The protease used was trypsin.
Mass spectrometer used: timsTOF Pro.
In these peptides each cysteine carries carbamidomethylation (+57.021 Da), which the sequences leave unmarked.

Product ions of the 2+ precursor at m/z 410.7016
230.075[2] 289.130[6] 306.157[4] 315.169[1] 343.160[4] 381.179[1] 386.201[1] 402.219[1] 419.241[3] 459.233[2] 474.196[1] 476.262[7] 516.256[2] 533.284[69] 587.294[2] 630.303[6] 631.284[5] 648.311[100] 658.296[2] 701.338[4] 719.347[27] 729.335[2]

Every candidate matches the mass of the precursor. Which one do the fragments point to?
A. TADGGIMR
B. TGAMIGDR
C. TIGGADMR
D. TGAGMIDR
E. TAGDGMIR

Result: A, TADGGIMR. The b and y ion matches total 6 for A, 1 for B, 2 for C, 1 for D and 4 for E.

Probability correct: 0.99
Peak identities:
mz,ion
230.08,int. DGG
289.13,y2-NH3
306.16,y2
343.16,int. DGGI
402.22,y3-NH3
419.24,y3
459.23,y4-NH3
476.26,y4
516.26,y5-NH3
533.28,y5
630.30,y6-H2O
631.28,y6-NH3
648.31,y6
701.34,y7-H2O
719.35,y7